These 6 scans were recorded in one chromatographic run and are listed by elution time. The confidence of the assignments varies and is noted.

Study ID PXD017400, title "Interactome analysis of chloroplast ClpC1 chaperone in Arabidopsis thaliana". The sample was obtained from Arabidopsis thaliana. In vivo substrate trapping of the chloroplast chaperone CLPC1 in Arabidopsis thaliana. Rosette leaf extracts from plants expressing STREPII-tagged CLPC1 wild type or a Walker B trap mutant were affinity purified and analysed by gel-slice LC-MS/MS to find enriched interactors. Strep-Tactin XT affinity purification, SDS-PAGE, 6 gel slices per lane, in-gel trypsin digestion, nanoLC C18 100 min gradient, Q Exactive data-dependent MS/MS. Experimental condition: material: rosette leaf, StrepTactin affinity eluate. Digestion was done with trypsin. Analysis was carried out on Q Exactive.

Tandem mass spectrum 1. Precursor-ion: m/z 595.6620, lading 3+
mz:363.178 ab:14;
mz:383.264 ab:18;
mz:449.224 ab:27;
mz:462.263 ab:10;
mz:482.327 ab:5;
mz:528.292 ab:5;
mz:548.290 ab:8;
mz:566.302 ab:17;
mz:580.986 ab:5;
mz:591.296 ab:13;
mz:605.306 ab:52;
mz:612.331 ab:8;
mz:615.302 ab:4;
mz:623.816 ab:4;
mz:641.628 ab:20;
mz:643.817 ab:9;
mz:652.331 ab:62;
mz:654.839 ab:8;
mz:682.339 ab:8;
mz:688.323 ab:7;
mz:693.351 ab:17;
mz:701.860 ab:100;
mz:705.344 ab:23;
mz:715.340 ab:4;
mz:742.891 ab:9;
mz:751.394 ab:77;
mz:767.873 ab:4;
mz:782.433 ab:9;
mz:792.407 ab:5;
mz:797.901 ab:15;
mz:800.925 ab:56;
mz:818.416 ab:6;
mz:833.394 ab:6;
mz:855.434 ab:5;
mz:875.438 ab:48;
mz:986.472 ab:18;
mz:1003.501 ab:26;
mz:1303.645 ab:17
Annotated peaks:
- b4, 383.26
- y4, 449.22
- b5, 482.33
- y5, 548.29
- y11(2+), 566.30
- y6, 605.31
- y12-NH3(2+), 615.30
- y12(2+), 623.82
- y13-NH3(2+), 643.82
- y13(2+), 652.33
- y14-NH3(2+), 693.35
- y14(2+), 701.86
- y15-NH3(2+), 742.89
- y15(2+), 751.39
- y16-NH3(2+), 792.41
- y16(2+), 800.93
- y8, 818.42
- y9, 875.44
- y10-NH3, 986.47
- y10, 1003.50
- y13, 1303.65
Best candidate: AIVVVGDKQGNVGVGC(+71.04)AK, fair
Observed mass: 1783.964 Da

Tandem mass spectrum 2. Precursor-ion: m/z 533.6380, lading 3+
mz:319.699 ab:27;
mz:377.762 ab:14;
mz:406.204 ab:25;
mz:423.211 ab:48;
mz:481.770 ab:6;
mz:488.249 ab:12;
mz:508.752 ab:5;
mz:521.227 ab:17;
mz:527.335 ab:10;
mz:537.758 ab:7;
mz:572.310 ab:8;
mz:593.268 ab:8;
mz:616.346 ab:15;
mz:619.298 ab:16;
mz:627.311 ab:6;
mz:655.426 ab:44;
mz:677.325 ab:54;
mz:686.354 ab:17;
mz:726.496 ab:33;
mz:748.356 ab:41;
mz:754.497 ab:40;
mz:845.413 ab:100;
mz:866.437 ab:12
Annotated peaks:
- b5-NH3(2+), 319.70
- y4, 406.20
- y9(2+), 423.21
- y5, 521.23
- b4, 527.34
- b5, 655.43
- y7, 677.33
- a6, 726.50
- y8, 748.36
- b6, 754.50
- y9, 845.41
Best candidate: (+57.02)-RISLKVPAGVDSGSR, tentative or RISLK(+57.02)VPAGVDSGSR, speculative
Observed mass: 1597.892 Da

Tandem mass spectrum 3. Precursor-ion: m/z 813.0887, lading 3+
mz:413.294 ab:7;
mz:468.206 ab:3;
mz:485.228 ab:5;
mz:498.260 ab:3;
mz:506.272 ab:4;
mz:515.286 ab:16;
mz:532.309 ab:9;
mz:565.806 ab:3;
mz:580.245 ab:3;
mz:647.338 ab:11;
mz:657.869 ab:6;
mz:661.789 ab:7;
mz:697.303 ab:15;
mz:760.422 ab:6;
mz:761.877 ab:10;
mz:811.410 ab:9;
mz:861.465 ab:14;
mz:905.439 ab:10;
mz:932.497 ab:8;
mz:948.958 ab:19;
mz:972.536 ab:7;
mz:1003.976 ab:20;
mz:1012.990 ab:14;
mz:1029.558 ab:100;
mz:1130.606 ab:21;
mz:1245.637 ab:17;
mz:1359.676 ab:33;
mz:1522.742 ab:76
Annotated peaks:
- int. PATID, 498.26
- y9-H2O(2+), 506.27
- y9(2+), 515.29
- y4, 532.31
- y10(2+), 565.81
- y5, 647.34
- y6, 760.42
- y13(2+), 761.88
- y14(2+), 811.41
- y7, 861.47
- y16(2+), 905.44
- y8, 932.50
- y17(2+), 948.96
- y18-H2O(2+), 1003.98
- y18(2+), 1012.99
- y9, 1029.56
- y10, 1130.61
- y11, 1245.64
- y12, 1359.68
- y13, 1522.74
Best candidate: VTIVQSSTVYNDTPATIDK(+57.02)AEK, tentative or VTIVQSSTVYNDTPATIDKAE(+57.02)K, speculative
Observed mass: 2436.244 Da

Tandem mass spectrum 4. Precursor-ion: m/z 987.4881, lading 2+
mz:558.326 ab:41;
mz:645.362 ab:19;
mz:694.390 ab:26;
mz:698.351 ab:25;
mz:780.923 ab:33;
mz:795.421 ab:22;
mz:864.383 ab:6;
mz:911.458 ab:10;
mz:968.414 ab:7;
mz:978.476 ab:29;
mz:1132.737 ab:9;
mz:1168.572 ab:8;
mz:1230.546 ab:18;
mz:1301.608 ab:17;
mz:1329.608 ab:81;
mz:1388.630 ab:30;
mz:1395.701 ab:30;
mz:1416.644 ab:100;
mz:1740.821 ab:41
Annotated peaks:
- y6, 558.33
- y7, 645.36
- y14(2+), 694.39
- y16(2+), 795.42
- b10-H2O, 968.41
- precursor-H2O(2+), 978.48
- b12, 1230.55
- a13, 1301.61
- b13, 1329.61
- b14, 1416.64
- b18, 1740.82
Best candidate: (+27.99)-SGPDSDGRVSPFVSPGVASK, speculative or S(+27.99)GPDSDGRVSPFVSPGVASK, speculative
Observed mass: 1972.962 Da

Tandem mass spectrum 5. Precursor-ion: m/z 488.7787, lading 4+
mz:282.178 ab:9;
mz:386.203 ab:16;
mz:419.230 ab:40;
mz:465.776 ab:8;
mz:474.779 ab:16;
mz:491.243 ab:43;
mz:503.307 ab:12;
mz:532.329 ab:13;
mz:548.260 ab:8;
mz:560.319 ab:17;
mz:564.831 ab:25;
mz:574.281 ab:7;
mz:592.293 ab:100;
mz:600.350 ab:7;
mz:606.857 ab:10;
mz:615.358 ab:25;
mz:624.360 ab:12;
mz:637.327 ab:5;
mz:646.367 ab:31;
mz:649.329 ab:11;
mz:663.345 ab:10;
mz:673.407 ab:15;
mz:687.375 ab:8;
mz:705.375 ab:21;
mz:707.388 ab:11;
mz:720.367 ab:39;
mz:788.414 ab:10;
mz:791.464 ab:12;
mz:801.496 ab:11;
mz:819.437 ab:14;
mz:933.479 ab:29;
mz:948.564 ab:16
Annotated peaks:
- b2-NH3, 282.18
- y3-H2O, 386.20
- b7-H2O(2+), 465.78
- y4, 491.24
- b4, 560.32
- b9-H2O(2+), 564.83
- y5-H2O, 574.28
- y5, 592.29
- b10-H2O(2+), 615.36
- b10(2+), 624.36
- b5, 673.41
- y6, 705.38
- y7-H2O, 788.41
- b6, 801.50
- b7, 948.56
Best candidate: (+57.02)-IKFNIKFPTTLTSEQK, speculative or IK(+57.02)FNIKFPTTLTSEQK, speculative
Observed mass: 1951.086 Da

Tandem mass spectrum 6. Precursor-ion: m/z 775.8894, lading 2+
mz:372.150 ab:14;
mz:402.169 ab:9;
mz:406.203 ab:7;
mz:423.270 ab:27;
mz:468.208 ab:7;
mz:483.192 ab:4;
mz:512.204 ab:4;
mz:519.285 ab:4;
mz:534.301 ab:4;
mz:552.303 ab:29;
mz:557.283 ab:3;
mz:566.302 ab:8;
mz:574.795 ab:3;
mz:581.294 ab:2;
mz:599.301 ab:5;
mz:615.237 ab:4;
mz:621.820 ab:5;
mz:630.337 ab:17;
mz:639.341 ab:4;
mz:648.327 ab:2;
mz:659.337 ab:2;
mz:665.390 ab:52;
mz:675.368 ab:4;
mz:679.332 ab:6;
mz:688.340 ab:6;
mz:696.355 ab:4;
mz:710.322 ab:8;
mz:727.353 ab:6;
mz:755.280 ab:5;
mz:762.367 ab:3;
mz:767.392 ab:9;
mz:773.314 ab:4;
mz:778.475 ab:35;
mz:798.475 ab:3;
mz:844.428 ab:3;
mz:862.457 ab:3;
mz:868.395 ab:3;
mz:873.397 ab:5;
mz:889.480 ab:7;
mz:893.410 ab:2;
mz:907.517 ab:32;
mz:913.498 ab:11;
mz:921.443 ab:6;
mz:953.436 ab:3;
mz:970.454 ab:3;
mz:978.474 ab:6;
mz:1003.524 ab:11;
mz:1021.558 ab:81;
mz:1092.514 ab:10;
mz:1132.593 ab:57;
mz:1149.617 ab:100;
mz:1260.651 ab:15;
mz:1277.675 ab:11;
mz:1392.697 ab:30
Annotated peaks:
- int. N(+0.98)QQ, 372.15
- b4, 402.17
- b5-H2O, 512.20
- int. ILEY, 519.29
- y4-H2O, 534.30
- y4, 552.30
- y9-H2O(2+), 566.30
- y10-H2O(2+), 630.34
- y10(2+), 639.34
- y5, 665.39
- y11-NH3(2+), 688.34
- b7, 773.31
- y6, 778.48
- b8-H2O, 868.40
- y7, 907.52
- y8, 1021.56
- y9-NH3, 1132.59
- y9, 1149.62
- y10-NH3, 1260.65
- y10, 1277.68
- y11, 1392.70
Best candidate: SAN(+0.98)QQNEILEYLK, firm
PTMs: deamidation on N3
Elemental formula: C67H107N17O25
Precursor error: +1.2 ppm
Backbone bonds with an ion: 8 of 12
Observed mass: 1549.764 Da
Residues whose order the peaks leave open: S1-A2, E10-K13